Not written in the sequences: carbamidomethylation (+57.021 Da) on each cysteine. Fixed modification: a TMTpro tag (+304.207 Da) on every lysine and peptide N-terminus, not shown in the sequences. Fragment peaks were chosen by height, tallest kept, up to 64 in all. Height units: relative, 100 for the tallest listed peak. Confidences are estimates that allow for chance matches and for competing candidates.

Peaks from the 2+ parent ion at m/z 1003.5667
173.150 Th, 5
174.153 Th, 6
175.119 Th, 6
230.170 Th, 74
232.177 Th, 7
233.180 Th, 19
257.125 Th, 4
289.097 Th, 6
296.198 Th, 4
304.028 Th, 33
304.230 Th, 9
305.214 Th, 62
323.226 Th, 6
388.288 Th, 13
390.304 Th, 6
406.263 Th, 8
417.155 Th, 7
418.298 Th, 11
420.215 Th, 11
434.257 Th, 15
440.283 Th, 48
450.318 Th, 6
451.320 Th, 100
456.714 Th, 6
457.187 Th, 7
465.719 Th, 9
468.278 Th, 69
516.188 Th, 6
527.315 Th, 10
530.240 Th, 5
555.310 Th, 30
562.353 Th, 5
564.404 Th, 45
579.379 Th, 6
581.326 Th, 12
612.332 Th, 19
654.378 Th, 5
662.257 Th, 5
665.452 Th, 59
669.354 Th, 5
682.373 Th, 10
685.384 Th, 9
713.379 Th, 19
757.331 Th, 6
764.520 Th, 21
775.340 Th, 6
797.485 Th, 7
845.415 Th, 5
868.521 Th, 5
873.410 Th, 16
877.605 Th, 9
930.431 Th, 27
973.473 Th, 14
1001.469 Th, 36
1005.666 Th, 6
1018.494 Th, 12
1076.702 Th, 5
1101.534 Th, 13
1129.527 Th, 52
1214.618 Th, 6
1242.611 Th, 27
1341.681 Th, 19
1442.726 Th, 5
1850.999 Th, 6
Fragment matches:
- 451.320: y1 +K
- 564.404: y2 +L
- 665.452: y3 +T
- 764.520: y4 +V
- 877.605: y5 +L
- 1005.666: y6 +Q
- 1076.702: y7 +A
- 468.278: b1 +Y
- 555.310: b2 +S
- 612.332: b3 +G
- 713.379: b4 +T
- 873.410: b5 +C
- 930.431: b6 +G
- 1001.469: b7 +A
- 1129.527: b8 +Q
- 1242.611: b9 +L
- 1341.681: b10 +V
- 1442.726: b11 +T
- 440.283: a1
- 527.315: a2
- 685.384: a4
- 845.415: a5
- 973.473: a7
- 1101.534: a8
- 1214.618: a9
- 257.125: int GAQ
- 289.097: int CGA
- 417.155: int CGAQ
- 305.214: whole tag
Candidate: YSGTCGAQLVTLK, 0.99
Modified residues: only the fixed ones; Calculated mass: 2005.1163 Da; Share of listed intensity explained: 67%; Backbone bonds with an ion: 12 of 12; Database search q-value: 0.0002; Species: Rattus norvegicus; Residues whose order the peaks leave open: none

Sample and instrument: Sample organism: Rattus norvegicus. The protease used was trypsin. Which instrument and fragmentation? Q Exactive HF and HCD.